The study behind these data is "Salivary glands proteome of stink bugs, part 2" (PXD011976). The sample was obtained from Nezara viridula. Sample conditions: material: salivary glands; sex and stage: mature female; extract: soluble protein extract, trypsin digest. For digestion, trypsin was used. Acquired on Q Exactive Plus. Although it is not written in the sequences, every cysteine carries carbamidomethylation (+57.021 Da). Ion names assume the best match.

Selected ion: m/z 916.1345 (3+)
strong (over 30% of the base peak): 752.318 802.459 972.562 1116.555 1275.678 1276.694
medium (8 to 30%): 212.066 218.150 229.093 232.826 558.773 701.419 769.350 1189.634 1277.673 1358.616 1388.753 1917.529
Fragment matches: {"y2+ +AK": 218.15, "y7+": 701.42, "y8+ +T": 802.46, "y10+ +GL": 972.56, "y13+ +SSE": 1275.68, "y14+ +I": 1388.75, "b2+ +NN": 229.09, "b7+": 769.35, "b12+": 1358.62, "b2-NH3+": 212.07, "b7-NH3+": 752.32}
Potential peptides: {"NNSPENISIFNQISSEGLTAVELAAK": "very likely"}
Mods: none
Theoretical neutral mass: 2745.3821 Da
Mass error: -0.2 ppm
Share of listed intensity explained: 61%
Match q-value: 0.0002
Species: Nezara viridula
Order not fixed by the main ion series: S3-I7, S8-Q12, S14-E16, G17-L18, A20-A24, A25-K26